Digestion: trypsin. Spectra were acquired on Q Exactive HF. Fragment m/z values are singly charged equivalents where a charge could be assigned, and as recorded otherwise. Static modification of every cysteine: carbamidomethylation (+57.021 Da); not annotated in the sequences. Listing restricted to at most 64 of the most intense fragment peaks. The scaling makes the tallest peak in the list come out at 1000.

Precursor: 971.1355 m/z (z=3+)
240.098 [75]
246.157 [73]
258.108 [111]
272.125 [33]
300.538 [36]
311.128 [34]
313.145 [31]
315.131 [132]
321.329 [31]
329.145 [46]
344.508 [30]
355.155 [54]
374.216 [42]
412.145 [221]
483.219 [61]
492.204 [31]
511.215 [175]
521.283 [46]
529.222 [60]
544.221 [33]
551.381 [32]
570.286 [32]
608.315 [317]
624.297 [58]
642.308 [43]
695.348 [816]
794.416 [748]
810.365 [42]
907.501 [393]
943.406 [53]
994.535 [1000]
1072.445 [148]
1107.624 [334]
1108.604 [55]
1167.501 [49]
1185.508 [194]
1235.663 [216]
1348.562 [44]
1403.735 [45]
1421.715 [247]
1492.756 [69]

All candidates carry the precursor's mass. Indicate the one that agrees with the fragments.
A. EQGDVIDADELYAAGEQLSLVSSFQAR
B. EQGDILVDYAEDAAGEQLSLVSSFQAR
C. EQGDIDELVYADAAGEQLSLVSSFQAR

EQGDVIDADELYAAGEQLSLVSSFQAR (A). In terms of matched b and y ions, the counts are 17 for A, 14 for B and 14 for C.

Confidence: very high, 99%
Fragment annotation: {"b2-H2O": 240.098, "y2": 246.157, "b2": 258.108, "internal GDV": 272.125, "b3": 315.131, "internal AAGE": 329.145, "y3": 374.216, "b4-H2O": 412.145, "b5-H2O": 511.215, "y4": 521.283, "b5": 529.222, "y5": 608.315, "b6-H2O": 624.297, "b6": 642.308, "y6": 695.348, "y7": 794.416, "b8-H2O": 810.365, "y8": 907.501, "b9": 943.406, "y9": 994.535, "b10": 1072.445, "y10": 1107.624, "b11-H2O": 1167.501, "y11": 1235.663, "y13-H2O": 1403.735, "y14": 1492.756}